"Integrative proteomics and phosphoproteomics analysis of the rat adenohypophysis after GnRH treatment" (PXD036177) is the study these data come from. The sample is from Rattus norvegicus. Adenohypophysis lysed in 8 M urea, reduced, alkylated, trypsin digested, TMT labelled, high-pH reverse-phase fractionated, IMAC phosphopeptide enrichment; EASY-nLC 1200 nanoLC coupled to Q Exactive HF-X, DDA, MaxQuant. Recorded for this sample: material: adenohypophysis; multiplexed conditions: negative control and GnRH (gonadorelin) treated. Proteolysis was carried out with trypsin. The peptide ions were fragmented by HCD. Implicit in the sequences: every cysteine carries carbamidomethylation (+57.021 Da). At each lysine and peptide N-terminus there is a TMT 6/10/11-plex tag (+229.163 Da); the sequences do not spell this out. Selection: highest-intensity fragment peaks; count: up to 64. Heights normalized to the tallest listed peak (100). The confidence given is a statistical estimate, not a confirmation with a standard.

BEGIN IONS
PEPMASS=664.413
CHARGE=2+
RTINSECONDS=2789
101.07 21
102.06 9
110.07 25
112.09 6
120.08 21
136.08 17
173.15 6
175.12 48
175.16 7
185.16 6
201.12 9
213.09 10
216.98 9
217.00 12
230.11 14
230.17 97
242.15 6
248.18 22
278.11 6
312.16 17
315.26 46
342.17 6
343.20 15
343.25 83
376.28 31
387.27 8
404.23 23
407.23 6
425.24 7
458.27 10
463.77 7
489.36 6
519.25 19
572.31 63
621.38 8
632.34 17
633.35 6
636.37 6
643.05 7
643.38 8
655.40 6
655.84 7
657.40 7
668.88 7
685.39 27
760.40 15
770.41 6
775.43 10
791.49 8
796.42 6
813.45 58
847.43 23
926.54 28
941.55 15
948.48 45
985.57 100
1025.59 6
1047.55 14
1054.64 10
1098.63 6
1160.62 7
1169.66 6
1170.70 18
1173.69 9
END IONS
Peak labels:
mz,ion
102.06,imm(E)
112.09,imm(R-17)
175.12,y(1)
230.17,whole tag
315.26,a(1)
343.25,b(1)
387.27,y(3)
655.40,prec-18^2
775.43,y(7)
941.55,b(7)
985.57,y(9)
1054.64,b(8)
Rank 1: LPLSATELVR - near certain
Elemental formula: C57[13C]4H107N14[15N]O17
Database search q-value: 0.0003
Protein: N-terminal asparagine amidase (Ntan1, Q5BK79)
Order not fixed by the main ion series: P2-L3, S4-E7